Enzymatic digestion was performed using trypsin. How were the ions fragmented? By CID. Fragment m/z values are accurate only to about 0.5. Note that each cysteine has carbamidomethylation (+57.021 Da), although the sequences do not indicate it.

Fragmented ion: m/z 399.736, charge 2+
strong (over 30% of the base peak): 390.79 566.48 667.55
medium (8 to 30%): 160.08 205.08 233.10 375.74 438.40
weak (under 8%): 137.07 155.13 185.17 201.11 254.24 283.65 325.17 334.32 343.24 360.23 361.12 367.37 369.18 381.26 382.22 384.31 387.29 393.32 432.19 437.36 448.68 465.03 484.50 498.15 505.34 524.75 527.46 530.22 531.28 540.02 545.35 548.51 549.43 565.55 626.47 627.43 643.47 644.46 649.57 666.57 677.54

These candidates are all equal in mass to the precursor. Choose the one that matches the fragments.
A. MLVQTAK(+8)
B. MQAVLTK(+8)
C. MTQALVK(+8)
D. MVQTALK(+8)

C, peptide MTQALVK(+8). Count the b and y ions that match: 4 for A, 5 for B, 13 for C and 5 for D.

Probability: 99%
Peak annotations: 155.13 -> y1 | 254.24 -> y2 | 367.37 -> y3 | 438.40 -> y4 | 566.48 -> y5 | 667.55 -> y6 | 334.32 -> y6^2 | 233.10 -> b2 | 361.12 -> b3 | 545.35 -> b5 | 644.46 -> b6 | 549.43 -> y5-NH3 | 649.57 -> y6-H2O | 626.47 -> b6-H2O | 205.08 -> a2 | 390.79 -> precursor-H2O^2